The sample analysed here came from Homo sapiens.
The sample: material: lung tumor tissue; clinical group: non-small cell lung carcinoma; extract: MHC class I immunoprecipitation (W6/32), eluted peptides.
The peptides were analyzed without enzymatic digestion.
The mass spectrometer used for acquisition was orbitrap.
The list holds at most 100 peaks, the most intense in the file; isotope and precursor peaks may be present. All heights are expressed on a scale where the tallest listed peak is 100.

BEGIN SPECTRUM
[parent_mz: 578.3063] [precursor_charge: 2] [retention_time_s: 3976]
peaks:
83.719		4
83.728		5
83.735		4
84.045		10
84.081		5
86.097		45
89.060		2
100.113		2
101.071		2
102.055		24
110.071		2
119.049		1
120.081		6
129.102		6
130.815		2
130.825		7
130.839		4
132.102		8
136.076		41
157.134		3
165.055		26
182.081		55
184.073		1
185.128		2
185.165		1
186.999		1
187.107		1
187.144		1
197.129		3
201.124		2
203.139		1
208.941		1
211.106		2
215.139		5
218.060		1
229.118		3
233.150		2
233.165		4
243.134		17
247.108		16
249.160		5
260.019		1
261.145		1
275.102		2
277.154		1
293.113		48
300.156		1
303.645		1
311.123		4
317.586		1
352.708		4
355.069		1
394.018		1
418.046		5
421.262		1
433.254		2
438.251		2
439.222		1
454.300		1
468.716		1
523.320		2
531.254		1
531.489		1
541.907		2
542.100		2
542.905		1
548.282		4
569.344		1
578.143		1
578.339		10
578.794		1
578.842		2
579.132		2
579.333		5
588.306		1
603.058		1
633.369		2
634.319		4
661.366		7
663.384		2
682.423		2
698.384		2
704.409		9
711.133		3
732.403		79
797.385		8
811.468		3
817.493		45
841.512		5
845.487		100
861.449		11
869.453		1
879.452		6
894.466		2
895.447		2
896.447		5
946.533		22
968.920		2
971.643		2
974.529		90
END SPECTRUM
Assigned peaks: 182.081 -> y(1) +Y | 311.123 -> y(2) +E | 879.452 -> y(7) | 277.154 -> b(2) +YI | 433.254 -> b(3) +R | 548.282 -> b(4) +D | 661.366 -> b(5) +L | 732.403 -> b(6) +A | 845.487 -> b(7) +L | 974.529 -> b(8) +E | 293.113 -> y(2)-H2O | 861.449 -> y(7)-H2O | 531.254 -> b(4)-NH3 | 249.160 -> a(2) | 633.369 -> a(5) | 704.409 -> a(6) | 817.493 -> a(7) | 946.533 -> a(8) | 157.134 -> int LA-CO | 185.128 -> int LA | 201.124 -> int DL-CO | 215.139 -> int LE-CO | 229.118 -> int DL | 243.134 -> int LE | 300.156 -> int DLA | 84.045 -> imm E-H2O | 86.097 -> imm L/I | 102.055 -> imm E | 136.076 -> imm Y
Leading candidate: YIRDLALEY
P(correct): 99%
PTMs: none
Explained intensity: 74%
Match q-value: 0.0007
Neutral mass: 1154.598 Da
Residues whose order the peaks leave open: Y1-I2